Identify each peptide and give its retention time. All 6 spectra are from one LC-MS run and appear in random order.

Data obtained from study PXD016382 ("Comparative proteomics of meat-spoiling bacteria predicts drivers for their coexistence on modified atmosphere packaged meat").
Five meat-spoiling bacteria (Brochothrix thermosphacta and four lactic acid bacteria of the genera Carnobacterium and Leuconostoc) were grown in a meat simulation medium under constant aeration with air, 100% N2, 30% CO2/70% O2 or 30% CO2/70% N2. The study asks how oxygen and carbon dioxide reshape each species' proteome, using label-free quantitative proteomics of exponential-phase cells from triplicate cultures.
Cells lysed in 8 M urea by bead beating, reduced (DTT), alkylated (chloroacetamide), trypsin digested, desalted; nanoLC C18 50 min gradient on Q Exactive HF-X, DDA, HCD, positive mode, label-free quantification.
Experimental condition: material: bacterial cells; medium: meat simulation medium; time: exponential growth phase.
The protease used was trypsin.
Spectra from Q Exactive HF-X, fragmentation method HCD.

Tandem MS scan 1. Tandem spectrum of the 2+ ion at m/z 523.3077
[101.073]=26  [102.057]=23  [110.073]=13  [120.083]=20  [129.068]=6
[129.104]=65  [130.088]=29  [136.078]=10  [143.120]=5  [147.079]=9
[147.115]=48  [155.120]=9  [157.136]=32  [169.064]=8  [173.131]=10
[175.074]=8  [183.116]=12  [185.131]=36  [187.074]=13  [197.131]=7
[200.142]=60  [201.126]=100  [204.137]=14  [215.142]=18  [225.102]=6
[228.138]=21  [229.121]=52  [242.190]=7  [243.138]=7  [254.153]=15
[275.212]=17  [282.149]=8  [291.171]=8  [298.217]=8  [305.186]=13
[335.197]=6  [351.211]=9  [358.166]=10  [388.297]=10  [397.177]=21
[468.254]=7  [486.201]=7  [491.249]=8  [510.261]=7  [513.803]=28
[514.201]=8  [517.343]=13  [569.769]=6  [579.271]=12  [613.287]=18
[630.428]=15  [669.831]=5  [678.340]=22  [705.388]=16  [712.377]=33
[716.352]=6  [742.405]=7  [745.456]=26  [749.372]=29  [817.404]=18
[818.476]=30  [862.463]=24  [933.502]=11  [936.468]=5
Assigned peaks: y1 +K (147.115); y3 +GS (291.171); y5 +AE (491.249); y7 +TL (705.388); y8 +I (818.476); b1 +[Carbamidomethyl]-A (129.068); b2 +V (228.138); y1-18 (129.104); y1-17 (130.088); a1 (101.073); a2 (200.142); immonium E (102.057)
Rank 1: [Carbamidomethyl]-AVITLAEGSK
Estimated probability: 0.85
Probably co-isolated: EGIDLEIKK (2+, m/z 522.80): b2 (187.074); y2 (275.212); y3 (388.297); y4 (517.343); y5 (630.428); y6 (745.456)
Recorded at 39.5 min

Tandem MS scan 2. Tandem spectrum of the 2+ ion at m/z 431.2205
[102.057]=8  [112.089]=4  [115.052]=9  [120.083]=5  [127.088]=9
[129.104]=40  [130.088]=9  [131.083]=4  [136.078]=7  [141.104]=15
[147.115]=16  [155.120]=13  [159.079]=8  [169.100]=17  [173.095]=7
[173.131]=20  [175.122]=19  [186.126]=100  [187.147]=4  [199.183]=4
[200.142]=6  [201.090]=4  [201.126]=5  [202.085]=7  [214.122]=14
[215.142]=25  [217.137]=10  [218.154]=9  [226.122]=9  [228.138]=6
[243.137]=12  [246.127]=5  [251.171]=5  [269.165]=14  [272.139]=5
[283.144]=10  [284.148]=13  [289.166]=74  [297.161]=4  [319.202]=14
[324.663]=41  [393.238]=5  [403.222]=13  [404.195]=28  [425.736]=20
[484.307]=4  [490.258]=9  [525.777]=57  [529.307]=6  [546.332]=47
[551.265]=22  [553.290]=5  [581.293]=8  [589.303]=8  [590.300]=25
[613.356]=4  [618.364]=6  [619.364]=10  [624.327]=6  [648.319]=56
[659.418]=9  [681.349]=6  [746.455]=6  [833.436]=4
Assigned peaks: y1 +R (175.122); y2 +N (289.166); y3 +N[Deamidated] (404.195); y4 +F (551.265); y5 +P (648.319); y5(2+) (324.663); b2 +NV (214.122); y2-17 (272.139); a2 (186.126); immonium R-17 (112.089); immonium F (120.083)
Rank 1: NVPFN[Deamidated]NR
Estimated probability: 0.99
Recorded at 32.8 min

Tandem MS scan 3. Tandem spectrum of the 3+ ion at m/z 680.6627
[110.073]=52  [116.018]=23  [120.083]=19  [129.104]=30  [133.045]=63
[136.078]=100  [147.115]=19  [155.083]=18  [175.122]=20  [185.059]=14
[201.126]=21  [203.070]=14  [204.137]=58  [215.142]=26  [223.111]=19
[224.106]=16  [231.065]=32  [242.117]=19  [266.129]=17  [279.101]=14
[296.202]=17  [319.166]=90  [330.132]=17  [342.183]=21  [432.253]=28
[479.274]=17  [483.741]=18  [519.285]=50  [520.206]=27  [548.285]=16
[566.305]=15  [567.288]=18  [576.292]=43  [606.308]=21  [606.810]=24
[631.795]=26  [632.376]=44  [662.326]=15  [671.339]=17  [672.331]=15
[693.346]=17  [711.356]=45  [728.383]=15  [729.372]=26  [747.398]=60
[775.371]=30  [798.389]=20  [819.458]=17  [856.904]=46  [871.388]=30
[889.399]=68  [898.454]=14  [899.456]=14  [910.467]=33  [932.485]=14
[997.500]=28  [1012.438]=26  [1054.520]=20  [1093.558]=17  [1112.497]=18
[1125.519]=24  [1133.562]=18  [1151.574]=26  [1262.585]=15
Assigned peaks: y1 +K (147.115); y2 +G (204.137); y3 +N[Deamidated] (319.166); y4 +I (432.253); y5 +S (519.285); y6 +L (632.376); y7 +D (747.398); y8 +Y (910.467); y9 +S (997.500); y10 +G (1054.520); y11 +P (1151.574); y11(2+) (576.292); b4 (479.274); b5 +S (566.305); b6 +Y (729.372); b7 +C[Carbamidomethyl] (889.399); y1-18 (129.104); y11-18 (1133.562); y11-18(2+) (567.288); b5-18 (548.285); b6-18 (711.356); b7-18 (871.388); b10-18 (1112.497); a2 (215.142); internal PG (155.083); internal LS (201.126); internal PGS-18 (224.106); internal PGS (242.117); internal YD (279.101); immonium H (110.073); immonium C(cam) (133.045); immonium Y (136.078)
Rank 1: EIVHSYC[Carbamidomethyl]PGSYDLSIN[Deamidated]GK
Estimated probability: 0.99
Recorded at 44.9 min

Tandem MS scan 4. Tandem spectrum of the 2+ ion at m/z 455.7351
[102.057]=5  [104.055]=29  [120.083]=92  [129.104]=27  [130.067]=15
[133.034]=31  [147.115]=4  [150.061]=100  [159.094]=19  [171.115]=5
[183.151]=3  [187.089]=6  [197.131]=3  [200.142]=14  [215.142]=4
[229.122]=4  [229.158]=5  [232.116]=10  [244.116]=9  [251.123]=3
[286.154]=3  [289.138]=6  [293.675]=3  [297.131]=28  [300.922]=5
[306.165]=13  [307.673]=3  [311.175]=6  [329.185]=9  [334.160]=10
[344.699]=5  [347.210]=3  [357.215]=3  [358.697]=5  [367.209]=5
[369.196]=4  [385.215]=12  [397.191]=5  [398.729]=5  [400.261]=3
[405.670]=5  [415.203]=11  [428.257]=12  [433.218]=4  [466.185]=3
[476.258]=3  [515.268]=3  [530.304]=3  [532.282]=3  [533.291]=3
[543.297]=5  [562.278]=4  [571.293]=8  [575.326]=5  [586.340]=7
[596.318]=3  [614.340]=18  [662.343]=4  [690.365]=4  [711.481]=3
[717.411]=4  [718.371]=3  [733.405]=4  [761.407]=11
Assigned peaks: y1 +M (150.061); y2 +F (297.131); b2 +AK (200.142); b3 +E (329.185); b4 +V (428.257); b5 +W (614.340); b5(2+) (307.673); b6 +F (761.407); b3-18 (311.175); a4 (400.261); a5 (586.340); internal EV (229.122); internal WF-28 (306.165); internal WF (334.160); internal KEV (357.215); internal EVW-18 (397.191); internal EVW (415.203); internal KEVW (543.297); internal EVWF (562.278); immonium E (102.057); immonium M (104.055); immonium F (120.083); immonium W (159.094)
Rank 1: AKEVWFM
Estimated probability: 0.95
Recorded at 54.1 min

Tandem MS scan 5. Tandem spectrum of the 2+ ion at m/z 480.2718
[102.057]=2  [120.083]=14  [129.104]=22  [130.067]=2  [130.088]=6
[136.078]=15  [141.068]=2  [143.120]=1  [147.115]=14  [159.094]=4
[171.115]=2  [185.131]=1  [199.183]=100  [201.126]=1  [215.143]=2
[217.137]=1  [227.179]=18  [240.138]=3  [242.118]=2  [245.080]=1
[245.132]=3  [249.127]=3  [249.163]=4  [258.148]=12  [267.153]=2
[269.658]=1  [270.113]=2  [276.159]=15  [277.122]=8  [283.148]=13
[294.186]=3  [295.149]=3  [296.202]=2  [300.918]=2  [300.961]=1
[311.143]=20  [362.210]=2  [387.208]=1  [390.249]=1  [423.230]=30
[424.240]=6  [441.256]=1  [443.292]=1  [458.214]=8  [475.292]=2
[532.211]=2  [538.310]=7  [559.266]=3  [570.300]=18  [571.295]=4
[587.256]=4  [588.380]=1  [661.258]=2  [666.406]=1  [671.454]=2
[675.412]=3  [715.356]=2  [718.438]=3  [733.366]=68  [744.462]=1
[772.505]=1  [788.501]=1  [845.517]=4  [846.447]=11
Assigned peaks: y1 +K (147.115); y2 +E (276.159); y3 +F (423.230); y4 +F (570.300); y5 +Y (733.366); y6 +I (846.447); b2 +LI (227.179); y1-18 (129.104); y1-17 (130.088); y2-18 (258.148); y5-18 (715.356); a2 (199.183); internal FE-28 (249.127); internal FF-28 (267.153); internal FE (277.122); internal YF-28 (283.148); internal FF (295.149); internal YF (311.143); internal YFF (458.214); internal YFFE (587.256); immonium E (102.057); immonium F (120.083); immonium Y (136.078)
Rank 1: LIYFFEK
Estimated probability: 0.99
Recorded at 54.3 min

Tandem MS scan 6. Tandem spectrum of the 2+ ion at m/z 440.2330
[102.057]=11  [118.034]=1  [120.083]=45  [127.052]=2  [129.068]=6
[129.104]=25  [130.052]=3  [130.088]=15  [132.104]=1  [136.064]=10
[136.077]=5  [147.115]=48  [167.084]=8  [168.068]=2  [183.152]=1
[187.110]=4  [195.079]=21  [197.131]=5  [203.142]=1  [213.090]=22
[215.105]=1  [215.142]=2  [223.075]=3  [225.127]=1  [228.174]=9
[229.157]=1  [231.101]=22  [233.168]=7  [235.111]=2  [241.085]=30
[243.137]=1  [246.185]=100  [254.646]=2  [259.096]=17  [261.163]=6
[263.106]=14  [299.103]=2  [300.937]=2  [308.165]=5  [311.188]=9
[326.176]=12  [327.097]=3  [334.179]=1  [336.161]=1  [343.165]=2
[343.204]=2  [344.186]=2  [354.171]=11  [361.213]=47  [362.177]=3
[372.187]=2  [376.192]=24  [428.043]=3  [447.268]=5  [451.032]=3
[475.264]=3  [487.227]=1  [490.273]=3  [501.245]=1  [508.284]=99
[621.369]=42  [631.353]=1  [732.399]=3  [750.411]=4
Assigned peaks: y1 +K (147.115); y2 +V (246.185); y3 +D (361.213); y4 +F (508.284); y4(2+) (254.646); y5 +I (621.369); y5(2+) (311.188); y6 +E (750.411); b2 +EE (259.096); y1-18 (129.104); y1-17 (130.088); y2-18 (228.174); y2-17 (229.157); y3-18 (343.204); y4-18 (490.273); y6-18 (732.399); b2-18 (241.085); b3-18 (354.171); b4-18 (501.245); a1 (102.057); a2 (231.101); a3 (344.186); internal DV-28 (187.110); internal DV (215.105); internal EI-28 (215.142); internal EI-18 (225.127); internal IF-28 (233.168); internal FD-28 (235.111); internal EI (243.137); internal IF (261.163); internal FD (263.106); internal FDV (362.177); internal IFD (376.192); internal IFDV (475.264); immonium F (120.083)
Rank 1: EEIFDVK
Estimated probability: 0.99
Recorded at 51.8 min